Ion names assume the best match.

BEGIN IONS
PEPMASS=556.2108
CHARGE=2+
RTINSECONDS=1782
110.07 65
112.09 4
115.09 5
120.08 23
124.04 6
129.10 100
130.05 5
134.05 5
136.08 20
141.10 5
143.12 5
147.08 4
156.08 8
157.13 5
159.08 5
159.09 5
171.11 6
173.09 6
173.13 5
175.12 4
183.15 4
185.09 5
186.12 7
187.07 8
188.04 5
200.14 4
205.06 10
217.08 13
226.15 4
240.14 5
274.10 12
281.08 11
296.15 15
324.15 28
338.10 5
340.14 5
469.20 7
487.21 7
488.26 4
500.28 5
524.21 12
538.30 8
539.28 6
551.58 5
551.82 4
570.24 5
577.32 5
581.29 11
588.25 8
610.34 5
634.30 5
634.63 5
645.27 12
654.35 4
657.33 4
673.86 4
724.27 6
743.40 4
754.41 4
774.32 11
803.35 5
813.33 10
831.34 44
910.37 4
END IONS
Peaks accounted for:
- 134.05: y1 +D
- 281.08: y2 +M[+15.9949]
- 338.10: y3 +G
- 324.15: b2 +HW
- 487.21: b3 +Y
- 588.25: b4 +T
- 645.27: b5 +G
- 774.32: b6 +E
- 831.34: b7 +G
- 217.08: y2-CH4SO
- 274.10: y3-CH4SO
- 469.20: b3-H2O
- 570.24: b4-H2O
- 813.33: b7-H2O
- 296.15: a2
- 803.35: a7
- 524.21: p-CH4SO 2+
- 159.08: internal TG
- 187.07: internal GE
- 205.06: internal GM[+15.9949]
- 110.07: Imm-H
- 136.08: Imm-Y
- 159.09: Imm-W
Proposed peptides:
#1 HWYTGEGM[+15.9949]D: confident
Molecular formula: C48H62N12O17S | Calculated mass: 1110.4077 Da | Precursor mass error: -0.6 ppm | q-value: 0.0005 | Neutral mass: 1110.407 Da

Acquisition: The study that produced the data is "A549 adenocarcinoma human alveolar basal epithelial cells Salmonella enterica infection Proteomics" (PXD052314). The study covers Escherichia coli and Homo sapiens. The sample: strain: A549; material: cells. The spectra come from peptides that were not subjected to protease digestion. Tandem mass spectra were obtained on Orbitrap Exploris 480 by means of HCD fragmentation.